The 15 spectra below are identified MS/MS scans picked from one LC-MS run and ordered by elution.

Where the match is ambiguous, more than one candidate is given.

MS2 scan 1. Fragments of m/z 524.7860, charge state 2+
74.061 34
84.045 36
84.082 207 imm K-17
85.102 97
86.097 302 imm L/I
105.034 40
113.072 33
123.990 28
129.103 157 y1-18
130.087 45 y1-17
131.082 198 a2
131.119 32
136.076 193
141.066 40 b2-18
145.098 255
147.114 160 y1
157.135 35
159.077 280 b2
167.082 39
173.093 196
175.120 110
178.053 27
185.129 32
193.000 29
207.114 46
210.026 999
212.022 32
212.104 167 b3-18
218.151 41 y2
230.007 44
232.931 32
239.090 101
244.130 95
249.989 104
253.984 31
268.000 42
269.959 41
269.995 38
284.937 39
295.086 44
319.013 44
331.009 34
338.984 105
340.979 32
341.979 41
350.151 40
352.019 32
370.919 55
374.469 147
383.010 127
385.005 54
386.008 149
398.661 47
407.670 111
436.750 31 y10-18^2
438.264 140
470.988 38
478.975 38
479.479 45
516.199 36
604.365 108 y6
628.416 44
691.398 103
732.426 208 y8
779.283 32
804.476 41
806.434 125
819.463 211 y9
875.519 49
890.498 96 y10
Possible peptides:
- ASASGASSLVAK | 99%
Calculated monoisotopic mass: 1047.5560 Da; Matched intensity: 33%; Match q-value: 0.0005

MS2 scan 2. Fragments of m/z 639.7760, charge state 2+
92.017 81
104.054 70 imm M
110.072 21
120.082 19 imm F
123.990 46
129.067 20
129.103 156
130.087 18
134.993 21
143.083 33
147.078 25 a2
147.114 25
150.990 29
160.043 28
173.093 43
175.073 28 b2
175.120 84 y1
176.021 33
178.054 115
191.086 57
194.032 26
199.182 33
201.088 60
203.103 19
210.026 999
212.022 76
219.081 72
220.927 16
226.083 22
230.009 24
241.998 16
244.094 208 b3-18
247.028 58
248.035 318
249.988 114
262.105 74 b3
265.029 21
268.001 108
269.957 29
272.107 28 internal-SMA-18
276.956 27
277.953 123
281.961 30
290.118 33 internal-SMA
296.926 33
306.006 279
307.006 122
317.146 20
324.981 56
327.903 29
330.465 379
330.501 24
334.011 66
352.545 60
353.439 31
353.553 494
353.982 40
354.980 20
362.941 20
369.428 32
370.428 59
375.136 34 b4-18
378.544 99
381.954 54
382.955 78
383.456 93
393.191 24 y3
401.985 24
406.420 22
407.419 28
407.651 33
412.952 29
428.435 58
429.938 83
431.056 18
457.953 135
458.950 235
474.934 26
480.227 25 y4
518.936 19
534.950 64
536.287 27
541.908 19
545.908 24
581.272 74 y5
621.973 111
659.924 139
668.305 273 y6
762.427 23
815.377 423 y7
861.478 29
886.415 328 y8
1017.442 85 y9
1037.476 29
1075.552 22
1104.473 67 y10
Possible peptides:
- SSSMAFSTSSMR | 99%
Calculated monoisotopic mass: 1277.5380 Da; Matched intensity: 23%; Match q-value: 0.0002

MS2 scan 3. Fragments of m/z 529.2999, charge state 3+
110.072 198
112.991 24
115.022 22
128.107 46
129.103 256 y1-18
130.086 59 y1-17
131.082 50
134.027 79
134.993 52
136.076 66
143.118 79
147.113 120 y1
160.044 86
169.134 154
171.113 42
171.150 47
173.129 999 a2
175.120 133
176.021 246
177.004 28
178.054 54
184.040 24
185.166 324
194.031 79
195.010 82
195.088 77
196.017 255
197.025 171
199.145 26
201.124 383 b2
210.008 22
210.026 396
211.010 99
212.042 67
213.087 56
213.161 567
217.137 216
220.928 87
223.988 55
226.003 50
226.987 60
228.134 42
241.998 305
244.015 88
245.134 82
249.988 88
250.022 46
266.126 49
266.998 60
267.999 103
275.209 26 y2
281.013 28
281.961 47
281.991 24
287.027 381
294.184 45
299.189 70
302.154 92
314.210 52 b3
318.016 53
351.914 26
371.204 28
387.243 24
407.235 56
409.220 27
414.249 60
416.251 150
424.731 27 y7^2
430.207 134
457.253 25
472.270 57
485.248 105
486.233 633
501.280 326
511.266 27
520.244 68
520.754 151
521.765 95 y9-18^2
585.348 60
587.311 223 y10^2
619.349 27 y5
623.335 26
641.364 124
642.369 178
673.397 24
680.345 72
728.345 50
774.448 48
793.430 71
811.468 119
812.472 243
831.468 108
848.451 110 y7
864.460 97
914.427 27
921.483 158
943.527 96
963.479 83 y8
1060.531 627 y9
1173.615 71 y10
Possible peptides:
- TVIVIPDTQSQEKK | 99%
Calculated monoisotopic mass: 1584.8723 Da; Matched intensity: 26%; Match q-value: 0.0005

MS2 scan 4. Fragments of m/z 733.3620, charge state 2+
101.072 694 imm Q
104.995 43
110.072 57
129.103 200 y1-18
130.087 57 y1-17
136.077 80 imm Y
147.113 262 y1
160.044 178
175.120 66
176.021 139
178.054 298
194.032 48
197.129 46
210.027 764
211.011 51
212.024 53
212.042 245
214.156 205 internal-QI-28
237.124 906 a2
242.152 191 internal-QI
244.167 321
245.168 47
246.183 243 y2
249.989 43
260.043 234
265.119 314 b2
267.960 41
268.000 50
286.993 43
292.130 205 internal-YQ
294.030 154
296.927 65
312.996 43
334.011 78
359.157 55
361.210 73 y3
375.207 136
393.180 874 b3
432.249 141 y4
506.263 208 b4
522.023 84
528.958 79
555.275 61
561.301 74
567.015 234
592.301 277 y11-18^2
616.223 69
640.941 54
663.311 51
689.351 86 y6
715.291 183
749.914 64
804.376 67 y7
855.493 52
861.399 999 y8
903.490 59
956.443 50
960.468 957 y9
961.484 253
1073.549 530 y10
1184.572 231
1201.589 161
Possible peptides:
- TYQIVGDQEADVK | 99%
Calculated monoisotopic mass: 1464.7096 Da; Matched intensity: 60%; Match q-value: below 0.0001

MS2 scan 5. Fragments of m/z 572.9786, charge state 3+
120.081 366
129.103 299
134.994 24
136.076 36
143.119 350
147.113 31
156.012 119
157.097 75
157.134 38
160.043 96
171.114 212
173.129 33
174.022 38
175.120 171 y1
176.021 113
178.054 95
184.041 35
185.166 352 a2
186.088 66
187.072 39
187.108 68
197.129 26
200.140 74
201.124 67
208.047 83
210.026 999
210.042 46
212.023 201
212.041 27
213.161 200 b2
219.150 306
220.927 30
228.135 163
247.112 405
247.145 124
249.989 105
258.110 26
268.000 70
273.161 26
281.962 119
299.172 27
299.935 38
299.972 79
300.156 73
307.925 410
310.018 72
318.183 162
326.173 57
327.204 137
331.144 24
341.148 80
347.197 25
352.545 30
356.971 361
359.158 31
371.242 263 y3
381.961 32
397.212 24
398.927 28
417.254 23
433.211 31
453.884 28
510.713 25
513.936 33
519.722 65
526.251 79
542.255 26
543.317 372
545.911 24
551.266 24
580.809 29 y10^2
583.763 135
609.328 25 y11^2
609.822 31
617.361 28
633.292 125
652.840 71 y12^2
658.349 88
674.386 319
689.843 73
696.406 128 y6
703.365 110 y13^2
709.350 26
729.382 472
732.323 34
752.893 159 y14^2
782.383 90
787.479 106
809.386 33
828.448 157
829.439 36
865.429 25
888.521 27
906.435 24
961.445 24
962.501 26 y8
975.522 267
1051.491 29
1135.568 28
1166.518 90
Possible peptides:
- VIVTSGPTHEPIDPVR | 90%
Calculated monoisotopic mass: 1715.9206 Da; Matched intensity: 14%; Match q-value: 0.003
Probable second peptide in the scan: AVFVADPVEAK (2+, m/z 573.31): y1 at 147.113; b2 at 171.114; b3 at 318.183; y3 at 347.197; b4 at 417.254; y5 at 543.317; y7 at 729.382; y8 at 828.448; y9 at 975.522

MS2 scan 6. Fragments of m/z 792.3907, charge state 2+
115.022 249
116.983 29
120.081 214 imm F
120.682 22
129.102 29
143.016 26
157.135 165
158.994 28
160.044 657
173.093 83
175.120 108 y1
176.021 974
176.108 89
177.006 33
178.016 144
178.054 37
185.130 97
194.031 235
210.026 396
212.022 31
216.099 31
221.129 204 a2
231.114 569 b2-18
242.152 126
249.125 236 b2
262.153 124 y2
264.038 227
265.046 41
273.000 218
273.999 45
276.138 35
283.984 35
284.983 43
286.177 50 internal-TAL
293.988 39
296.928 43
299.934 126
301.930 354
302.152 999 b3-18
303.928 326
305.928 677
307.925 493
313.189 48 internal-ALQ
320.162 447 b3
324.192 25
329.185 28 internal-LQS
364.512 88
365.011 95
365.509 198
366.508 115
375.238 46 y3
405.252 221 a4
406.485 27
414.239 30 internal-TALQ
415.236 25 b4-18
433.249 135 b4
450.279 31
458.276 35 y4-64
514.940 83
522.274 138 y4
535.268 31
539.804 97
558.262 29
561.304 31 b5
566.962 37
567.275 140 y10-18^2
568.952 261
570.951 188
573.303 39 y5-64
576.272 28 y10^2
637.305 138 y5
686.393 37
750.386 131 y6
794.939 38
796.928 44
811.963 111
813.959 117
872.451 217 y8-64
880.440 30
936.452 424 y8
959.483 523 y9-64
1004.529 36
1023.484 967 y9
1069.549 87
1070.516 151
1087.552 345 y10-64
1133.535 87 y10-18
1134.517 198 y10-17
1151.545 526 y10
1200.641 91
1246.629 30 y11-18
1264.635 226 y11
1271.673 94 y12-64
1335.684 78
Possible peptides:
- FTALQSGEIDM[+15.9949]LSR | 99%
Calculated monoisotopic mass: 1582.7661 Da; Matched intensity: 48%; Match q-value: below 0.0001

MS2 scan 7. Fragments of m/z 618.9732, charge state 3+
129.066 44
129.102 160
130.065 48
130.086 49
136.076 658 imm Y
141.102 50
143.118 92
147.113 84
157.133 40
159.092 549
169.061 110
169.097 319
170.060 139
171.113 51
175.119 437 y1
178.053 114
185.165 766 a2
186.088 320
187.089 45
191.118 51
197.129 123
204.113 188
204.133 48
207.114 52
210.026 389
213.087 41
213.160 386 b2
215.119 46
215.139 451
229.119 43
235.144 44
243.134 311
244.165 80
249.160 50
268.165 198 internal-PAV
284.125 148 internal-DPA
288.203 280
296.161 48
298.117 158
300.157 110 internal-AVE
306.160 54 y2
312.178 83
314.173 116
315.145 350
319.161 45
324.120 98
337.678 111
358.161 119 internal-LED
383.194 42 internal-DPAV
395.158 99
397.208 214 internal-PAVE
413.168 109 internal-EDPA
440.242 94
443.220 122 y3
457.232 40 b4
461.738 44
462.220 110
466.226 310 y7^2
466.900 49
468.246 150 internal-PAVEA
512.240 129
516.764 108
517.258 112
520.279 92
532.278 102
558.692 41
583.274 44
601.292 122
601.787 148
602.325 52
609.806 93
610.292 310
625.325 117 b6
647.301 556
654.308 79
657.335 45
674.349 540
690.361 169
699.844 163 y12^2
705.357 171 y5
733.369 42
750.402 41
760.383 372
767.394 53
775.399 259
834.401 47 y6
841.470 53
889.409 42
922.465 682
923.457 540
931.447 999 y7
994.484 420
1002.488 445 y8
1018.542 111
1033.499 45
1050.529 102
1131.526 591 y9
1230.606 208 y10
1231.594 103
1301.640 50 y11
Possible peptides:
- VLEDPAVEAPEYVHMR | 99%
Calculated monoisotopic mass: 1853.8982 Da; Matched intensity: 37%; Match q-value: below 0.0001

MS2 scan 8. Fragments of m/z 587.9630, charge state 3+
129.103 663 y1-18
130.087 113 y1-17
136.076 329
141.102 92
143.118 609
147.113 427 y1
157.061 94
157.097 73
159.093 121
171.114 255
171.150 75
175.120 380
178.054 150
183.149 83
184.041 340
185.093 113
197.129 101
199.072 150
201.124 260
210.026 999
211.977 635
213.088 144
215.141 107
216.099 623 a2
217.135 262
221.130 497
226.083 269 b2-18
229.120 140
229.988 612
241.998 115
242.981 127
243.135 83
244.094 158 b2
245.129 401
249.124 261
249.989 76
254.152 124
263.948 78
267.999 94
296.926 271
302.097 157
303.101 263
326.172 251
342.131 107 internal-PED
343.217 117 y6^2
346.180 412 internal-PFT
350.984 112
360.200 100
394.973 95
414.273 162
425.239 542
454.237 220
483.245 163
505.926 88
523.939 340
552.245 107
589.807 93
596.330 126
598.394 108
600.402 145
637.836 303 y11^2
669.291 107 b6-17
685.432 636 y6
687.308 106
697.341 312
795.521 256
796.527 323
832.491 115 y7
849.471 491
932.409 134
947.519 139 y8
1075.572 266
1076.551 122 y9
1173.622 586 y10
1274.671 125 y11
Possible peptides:
- NEPFTPEDFPAIEKK | 99%
Calculated monoisotopic mass: 1760.8621 Da; Matched intensity: 28%; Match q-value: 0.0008

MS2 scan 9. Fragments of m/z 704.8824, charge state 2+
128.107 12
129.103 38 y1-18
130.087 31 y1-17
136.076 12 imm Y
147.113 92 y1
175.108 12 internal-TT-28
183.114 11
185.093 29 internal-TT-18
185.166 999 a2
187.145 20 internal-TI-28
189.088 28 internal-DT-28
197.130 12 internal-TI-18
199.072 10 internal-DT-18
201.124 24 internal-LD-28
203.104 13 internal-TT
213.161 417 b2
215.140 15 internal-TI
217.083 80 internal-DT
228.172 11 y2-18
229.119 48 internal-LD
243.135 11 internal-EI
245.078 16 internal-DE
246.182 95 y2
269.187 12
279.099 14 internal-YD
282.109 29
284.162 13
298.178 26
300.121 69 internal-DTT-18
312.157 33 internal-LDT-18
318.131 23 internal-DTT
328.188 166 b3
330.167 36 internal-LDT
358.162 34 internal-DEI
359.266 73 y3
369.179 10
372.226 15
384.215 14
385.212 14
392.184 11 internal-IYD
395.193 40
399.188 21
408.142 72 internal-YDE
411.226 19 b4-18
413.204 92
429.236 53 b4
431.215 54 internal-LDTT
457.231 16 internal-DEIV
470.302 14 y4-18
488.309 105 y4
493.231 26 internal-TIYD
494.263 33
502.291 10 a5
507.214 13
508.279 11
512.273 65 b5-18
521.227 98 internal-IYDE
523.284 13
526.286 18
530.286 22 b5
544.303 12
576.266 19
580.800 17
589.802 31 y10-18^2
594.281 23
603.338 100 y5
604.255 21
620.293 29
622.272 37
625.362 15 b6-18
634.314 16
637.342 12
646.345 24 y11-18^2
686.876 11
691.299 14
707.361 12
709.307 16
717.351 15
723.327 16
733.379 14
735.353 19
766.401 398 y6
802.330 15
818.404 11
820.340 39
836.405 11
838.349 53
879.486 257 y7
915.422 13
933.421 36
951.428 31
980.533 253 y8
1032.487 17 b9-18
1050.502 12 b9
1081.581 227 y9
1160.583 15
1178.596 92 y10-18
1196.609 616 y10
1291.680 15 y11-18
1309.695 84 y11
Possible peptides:
- VLDTTIYDEIVK | 99%
Calculated monoisotopic mass: 1407.7497 Da; Matched intensity: 85%; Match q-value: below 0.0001

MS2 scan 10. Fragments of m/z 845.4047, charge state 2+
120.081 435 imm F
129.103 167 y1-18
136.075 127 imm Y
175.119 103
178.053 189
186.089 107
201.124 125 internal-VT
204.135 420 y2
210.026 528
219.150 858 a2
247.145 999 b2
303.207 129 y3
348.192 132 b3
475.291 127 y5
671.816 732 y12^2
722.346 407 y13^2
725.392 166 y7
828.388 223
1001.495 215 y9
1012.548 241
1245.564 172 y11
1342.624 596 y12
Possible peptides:
- FVTPDEFESYATVGK | 99%
Calculated monoisotopic mass: 1688.7934 Da; Matched intensity: 81%; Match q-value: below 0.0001

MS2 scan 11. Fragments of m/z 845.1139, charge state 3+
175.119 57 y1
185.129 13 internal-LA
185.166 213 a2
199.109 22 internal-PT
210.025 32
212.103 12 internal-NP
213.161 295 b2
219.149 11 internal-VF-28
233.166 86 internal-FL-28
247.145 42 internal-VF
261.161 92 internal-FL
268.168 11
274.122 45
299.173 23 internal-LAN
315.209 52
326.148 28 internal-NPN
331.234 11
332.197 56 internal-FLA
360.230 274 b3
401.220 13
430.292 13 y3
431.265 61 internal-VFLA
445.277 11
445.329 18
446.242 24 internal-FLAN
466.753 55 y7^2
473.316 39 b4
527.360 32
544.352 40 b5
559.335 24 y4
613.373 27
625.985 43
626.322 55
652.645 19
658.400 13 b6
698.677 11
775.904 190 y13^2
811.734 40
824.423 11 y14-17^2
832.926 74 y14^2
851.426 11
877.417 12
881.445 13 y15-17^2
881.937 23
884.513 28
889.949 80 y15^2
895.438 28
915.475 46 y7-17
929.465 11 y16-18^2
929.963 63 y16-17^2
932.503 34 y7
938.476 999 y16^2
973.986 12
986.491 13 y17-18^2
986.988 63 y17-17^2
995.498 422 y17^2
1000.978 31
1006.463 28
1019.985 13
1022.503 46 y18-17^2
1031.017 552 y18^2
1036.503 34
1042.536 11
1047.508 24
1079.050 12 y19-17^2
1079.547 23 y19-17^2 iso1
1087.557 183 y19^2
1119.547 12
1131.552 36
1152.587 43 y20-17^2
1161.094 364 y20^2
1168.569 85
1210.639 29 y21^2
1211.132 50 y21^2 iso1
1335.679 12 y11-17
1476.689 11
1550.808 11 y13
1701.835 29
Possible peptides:
- IVFLANPNNPTGTYVPFEEVRR | 99%
Calculated monoisotopic mass: 2532.3125 Da; Matched intensity: 85%; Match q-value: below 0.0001

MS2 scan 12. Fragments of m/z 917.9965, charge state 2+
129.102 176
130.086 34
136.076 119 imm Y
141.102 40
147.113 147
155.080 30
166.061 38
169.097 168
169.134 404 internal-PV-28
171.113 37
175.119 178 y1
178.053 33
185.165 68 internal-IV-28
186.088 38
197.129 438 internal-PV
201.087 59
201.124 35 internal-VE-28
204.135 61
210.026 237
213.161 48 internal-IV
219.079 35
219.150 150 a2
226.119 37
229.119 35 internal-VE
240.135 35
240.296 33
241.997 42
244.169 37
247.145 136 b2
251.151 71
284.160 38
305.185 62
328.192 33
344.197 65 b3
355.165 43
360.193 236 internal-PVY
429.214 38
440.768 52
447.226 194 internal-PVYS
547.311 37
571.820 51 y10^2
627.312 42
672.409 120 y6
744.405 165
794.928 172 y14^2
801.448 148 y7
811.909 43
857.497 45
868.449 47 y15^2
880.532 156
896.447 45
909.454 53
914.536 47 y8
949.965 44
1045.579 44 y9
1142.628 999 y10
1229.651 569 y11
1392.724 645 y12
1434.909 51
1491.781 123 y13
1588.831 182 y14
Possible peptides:
- VFPVYSPMIEGVEIVR | 99%
Calculated monoisotopic mass: 1833.9699 Da; Matched intensity: 69%; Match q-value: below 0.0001

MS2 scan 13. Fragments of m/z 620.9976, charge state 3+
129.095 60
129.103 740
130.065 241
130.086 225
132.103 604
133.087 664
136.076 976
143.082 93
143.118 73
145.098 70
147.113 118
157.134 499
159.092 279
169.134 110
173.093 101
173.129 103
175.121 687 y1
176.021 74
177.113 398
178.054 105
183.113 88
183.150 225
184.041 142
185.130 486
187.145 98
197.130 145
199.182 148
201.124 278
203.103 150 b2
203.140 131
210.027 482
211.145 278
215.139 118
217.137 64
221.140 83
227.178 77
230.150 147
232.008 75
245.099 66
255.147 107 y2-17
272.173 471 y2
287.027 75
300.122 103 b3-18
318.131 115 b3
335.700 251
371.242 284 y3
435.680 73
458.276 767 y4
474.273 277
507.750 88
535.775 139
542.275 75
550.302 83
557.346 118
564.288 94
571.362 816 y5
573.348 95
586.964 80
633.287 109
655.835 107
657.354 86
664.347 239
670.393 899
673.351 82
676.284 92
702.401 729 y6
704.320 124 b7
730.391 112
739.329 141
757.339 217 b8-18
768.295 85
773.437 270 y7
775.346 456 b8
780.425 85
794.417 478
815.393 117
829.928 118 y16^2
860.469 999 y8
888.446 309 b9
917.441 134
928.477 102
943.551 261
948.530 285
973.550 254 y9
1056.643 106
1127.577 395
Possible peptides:
- TTDVTDAAILSAMLSVPR | 99%
Calculated monoisotopic mass: 1859.9663 Da; Matched intensity: 33%; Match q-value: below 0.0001

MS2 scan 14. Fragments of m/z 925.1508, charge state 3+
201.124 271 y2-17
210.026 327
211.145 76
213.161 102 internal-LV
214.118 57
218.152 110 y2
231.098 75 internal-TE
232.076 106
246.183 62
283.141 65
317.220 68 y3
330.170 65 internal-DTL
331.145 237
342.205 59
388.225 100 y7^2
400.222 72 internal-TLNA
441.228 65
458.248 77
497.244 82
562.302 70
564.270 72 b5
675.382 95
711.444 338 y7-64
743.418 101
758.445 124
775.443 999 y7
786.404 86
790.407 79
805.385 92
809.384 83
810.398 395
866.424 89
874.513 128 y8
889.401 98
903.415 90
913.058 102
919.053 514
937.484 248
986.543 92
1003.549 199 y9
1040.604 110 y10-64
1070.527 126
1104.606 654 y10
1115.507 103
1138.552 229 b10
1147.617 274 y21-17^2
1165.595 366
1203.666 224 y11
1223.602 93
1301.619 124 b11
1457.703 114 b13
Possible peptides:
- LAYDTLNAFEYVGLVTEVPM[+15.9949]TIVAK | 90%
Calculated monoisotopic mass: 2772.4296 Da; Matched intensity: 50%; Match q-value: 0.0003

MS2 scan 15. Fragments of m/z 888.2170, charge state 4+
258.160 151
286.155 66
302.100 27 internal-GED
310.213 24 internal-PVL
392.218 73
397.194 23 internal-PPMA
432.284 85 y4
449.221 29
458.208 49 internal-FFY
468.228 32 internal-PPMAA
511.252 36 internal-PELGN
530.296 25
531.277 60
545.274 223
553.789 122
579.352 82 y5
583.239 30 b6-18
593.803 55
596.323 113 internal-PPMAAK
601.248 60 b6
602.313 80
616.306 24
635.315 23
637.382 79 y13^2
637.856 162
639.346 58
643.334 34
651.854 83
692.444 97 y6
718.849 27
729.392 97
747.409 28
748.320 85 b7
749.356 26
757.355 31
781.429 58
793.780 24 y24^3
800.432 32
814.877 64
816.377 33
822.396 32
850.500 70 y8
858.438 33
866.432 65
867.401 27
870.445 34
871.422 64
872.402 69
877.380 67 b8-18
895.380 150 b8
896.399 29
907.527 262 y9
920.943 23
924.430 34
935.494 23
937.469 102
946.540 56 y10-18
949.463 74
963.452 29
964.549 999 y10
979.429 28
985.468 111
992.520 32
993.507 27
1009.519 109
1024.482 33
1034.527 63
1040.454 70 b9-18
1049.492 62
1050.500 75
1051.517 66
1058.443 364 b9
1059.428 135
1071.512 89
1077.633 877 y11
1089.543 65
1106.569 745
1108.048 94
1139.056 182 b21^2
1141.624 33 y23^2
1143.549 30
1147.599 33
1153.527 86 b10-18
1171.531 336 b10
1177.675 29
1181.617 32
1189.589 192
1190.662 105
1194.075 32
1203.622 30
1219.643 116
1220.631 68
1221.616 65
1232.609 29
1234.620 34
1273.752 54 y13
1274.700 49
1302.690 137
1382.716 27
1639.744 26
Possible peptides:
- LGEDADFFYLPPMAAKPELGNPVLGGGTLFTIAK | 90%
Calculated monoisotopic mass: 3548.8265 Da; Matched intensity: 47%; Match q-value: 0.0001

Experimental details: Digestion: trypsin. The mass spectrometer used for acquisition was Q Exactive.